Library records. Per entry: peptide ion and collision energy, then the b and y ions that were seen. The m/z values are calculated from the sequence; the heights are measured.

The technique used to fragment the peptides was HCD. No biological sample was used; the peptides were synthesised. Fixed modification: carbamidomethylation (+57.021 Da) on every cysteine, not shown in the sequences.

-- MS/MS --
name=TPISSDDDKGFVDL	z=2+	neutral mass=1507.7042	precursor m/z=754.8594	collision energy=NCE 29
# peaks
1197.5270 <100> (y11)
199.1077 <74> (b2)
312.1918 <59> (b3)
704.3356 <57> (y13^2)
247.1288 <45> (y2)
689.3121 <42> (b13^2)
1110.4950 <34> (y10)
1310.6111 <31> (y12)
399.2238 <29> (b4)
1163.5215 <21> (b11)
631.7986 <20> (b12^2)
582.2644 <17> (b11^2)
1023.4630 <14> (y9)
1262.5900 <14> (b12)
793.4091 <12> (y7)
678.3821 <9> (y6)
132.1019 <9> (y1)
346.1973 <9> (y3)
908.4360 <9> (y8)
831.3367 <8> (b8)
601.2828 <7> (b6)
959.4316 <7> (b9)
716.3098 <6> (b7)
1016.4531 <6> (b10)
508.7302 <5> (b10^2)
486.2558 <4> (b5)
1407.6638 <3> (y13)
655.8091 <3> (y12^2)
1377.6168 <3> (b13)
493.2657 <1> (y4)
550.2871 <1> (y5)

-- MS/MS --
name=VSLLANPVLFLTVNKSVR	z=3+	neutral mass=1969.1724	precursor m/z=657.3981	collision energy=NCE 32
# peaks
686.9192 <100> (y12^2)
779.4592 <75> (y14^2)
1063.6259 <60> (y9)
803.4734 <48> (y7)
743.9407 <45> (y13^2)
836.0012 <40> (y15^2)
1176.7100 <39> (y10)
916.5574 <36> (y8)
1372.8311 <27> (y12)
187.1077 <22> (b2)
936.0593 <16> (y17^2)
892.5433 <16> (y16^2)
175.1190 <16> (y1)
588.8586 <16> (y10^2)
300.1918 <15> (b3)
603.3573 <12> (y5)
702.4257 <11> (y6)
638.3928 <8> (y11^2)
1275.7783 <7> (y11)
402.2403 <7> (y7^2)
532.3166 <6> (y9^2)
361.2194 <4> (y3)
1486.8740 <4> (y13)

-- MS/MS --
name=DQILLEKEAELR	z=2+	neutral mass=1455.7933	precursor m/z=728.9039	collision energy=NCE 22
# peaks
671.3904 <100> (y11^2)
288.2030 <80> (y2)
244.0928 <67> (b2)
357.1768 <63> (b3)
987.5469 <57> (y8)
874.4629 <56> (y7)
470.2609 <46> (b4)
745.4203 <46> (y6)
1100.6310 <45> (y9)
1169.6049 <44> (b10)
607.3611 <42> (y10^2)
550.8192 <35> (y9^2)
617.3253 <29> (y5)
712.3876 <22> (b6)
583.3450 <21> (b5)
488.2827 <18> (y4)
969.5251 <16> (b8)
1213.7151 <15> (y10)
175.1190 <14> (y1)
417.2456 <7> (y3)
1282.6890 <6> (b11)
1040.5623 <5> (b9)

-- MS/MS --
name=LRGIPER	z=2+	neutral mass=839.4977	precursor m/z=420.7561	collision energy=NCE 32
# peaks
175.1190 <100> (y1)
571.3198 <83> (y5)
440.2980 <60> (b4)
666.3933 <48> (b6)
401.2143 <45> (y3)
364.2141 <13> (y6^2)
270.1924 <13> (b2)
269.1790 <9> (b5^2)
327.2139 <9> (b3)
514.2984 <7> (y4)
537.3508 <3> (b5)
304.1616 <2> (y2)
220.6526 <1> (b4^2)
333.7003 <1> (b6^2)

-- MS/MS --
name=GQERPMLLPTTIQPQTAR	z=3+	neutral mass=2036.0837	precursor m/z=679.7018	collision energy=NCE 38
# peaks
572.3151 <100> (y5)
925.4924 <58> (b8)
812.4083 <43> (b7)
700.3737 <35> (y6)
813.4577 <31> (y7)
926.5091 <29> (y16^2)
1112.6058 <25> (y10)
914.5054 <22> (y8)
175.1190 <19> (y1)
471.2310 <16> (b4)
1015.5531 <14> (y9)
699.3243 <13> (b6)
347.2037 <8> (y3)
406.7078 <7> (b7^2)
475.2623 <6> (y4)
286.6612 <6> (y5^2)
463.2498 <3> (b8^2)
246.1561 <3> (y2)
186.0873 <2> (b2)

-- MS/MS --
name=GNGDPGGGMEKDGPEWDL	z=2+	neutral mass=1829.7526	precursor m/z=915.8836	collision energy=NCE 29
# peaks
744.3272 <100> (y14^2)
172.0717 <33> (b2)
1487.6471 <32> (y14)
344.1201 <26> (b4)
959.4469 <18> (y8)
1390.5944 <17> (y13)
229.0931 <14> (b3)
433.2082 <14> (y3)
1088.4895 <14> (y9)
1333.5729 <13> (y12)
247.1288 <13> (y2)
555.2158 <11> (b7)
1276.5514 <10> (y11)
872.3203 <9> (b10)
659.3035 <9> (y5)
612.2372 <9> (b8)
498.1943 <9> (b6)
716.3250 <8> (y6)
1398.5591 <8> (b15)
441.1729 <8> (b5)
743.2777 <7> (b9)
1219.5299 <7> (y10)
1115.4423 <6> (b12)
830.3514 <6> (y16^2)
831.3519 <3> (y7)
792.8228 <3> (b16^2)
1172.4636 <3> (b13)
699.7831 <2> (b15^2)
132.1019 <1> (y1)

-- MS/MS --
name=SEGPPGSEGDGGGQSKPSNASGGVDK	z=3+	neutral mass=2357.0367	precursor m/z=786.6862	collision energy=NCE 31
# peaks
994.4512 <100> (y22^2)
931.4479 <91> (y10)
809.3768 <45> (y18^2)
945.9249 <30> (y21^2)
723.3526 <23> (y16^2)
873.8981 <23> (y19^2)
217.0819 <20> (b2)
1071.4883 <19> (y24^2)
274.1034 <14> (b3)
262.1397 <14> (y2)
917.4141 <11> (y20^2)
147.1128 <11> (y1)
475.2511 <10> (y5)
562.2831 <10> (y6)
371.1561 <10> (b4)
1042.9777 <9> (y23^2)
780.8661 <8> (y17^2)
525.2303 <8> (b6)
1445.6979 <7> (y16)
530.2751 <6> (y11^2)
468.2089 <5> (b5)

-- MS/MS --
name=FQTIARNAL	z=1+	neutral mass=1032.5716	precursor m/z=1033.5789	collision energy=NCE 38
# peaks
276.1343 <100> (b2)
377.1819 <71> (b3)
717.4042 <21> (b6)
544.3202 <13> (y5)
473.2831 <10> (y4)
657.4042 <9> (y6)
831.4471 <9> (b7)
902.4843 <6> (b8)

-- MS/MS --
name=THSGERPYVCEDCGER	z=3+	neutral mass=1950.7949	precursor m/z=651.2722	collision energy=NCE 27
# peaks
857.3514 <100> (y14^2)
239.1139 <27> (b2)
813.8354 <13> (y13^2)
521.2137 <7> (y4)
716.3015 <4> (b12^2)
326.1459 <3> (b3)
785.3246 <3> (y12^2)
925.3138 <3> (y7)
175.1190 <2> (y1)
720.8033 <2> (y11^2)
642.7528 <2> (y10^2)
765.2832 <1> (y6)
928.4272 <1> (b8)

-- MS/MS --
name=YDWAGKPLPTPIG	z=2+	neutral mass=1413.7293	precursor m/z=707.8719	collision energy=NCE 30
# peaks
286.1761 <100> (y3)
879.5298 <29> (y9)
465.1768 <23> (b3)
279.0975 <21> (b2)
950.5670 <21> (y10)
1129.5676 <19> (b10)
484.2766 <17> (y5)
536.2140 <16> (b4)
931.4672 <13> (b8)
694.4134 <11> (y7)
1136.6462 <8> (y11)
189.1234 <6> (y2)
721.3304 <4> (b6)
593.2354 <4> (b5)
387.2238 <4> (y4)
822.5084 <3> (y8)
1251.6732 <3> (y12)
818.3832 <2> (b7)
613.8138 <2> (b11^2)
568.8268 <1> (y11^2)
597.3607 <1> (y6)
514.7636 <1> (b9^2)
1028.5200 <1> (b9)

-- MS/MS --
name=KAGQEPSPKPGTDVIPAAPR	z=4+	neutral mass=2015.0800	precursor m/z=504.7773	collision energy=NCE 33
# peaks
511.2987 <100> (y5)
256.1530 <56> (y5^2)
647.3253 <34> (b13^2)
696.8595 <21> (b14^2)
414.2459 <18> (y4)
514.2620 <10> (b5)
175.1190 <9> (y1)
343.2088 <8> (y3)
698.3468 <6> (b7)
923.4945 <4> (b9)
272.1717 <4> (y2)
385.2194 <3> (b4)
257.1608 <3> (b3)
200.1394 <2> (b2)
611.3148 <1> (b6)
880.4705 <1> (y17^2)
753.4016 <1> (b15^2)
589.8118 <1> (b12^2)
312.6950 <1> (y6^2)
440.2541 <1> (y13^3)
795.3995 <1> (b8)
462.2509 <1> (b9^2)
630.0023 <1> (y19^3)
510.7773 <1> (b10^2)
587.3161 <1> (y17^3)
539.2880 <1> (b11^2)
172.1080 <1> (y3^2)
547.3036 <1> (y11^2)
398.2034 <1> (b8^2)
349.6770 <1> (b7^2)
306.1610 <1> (b6^2)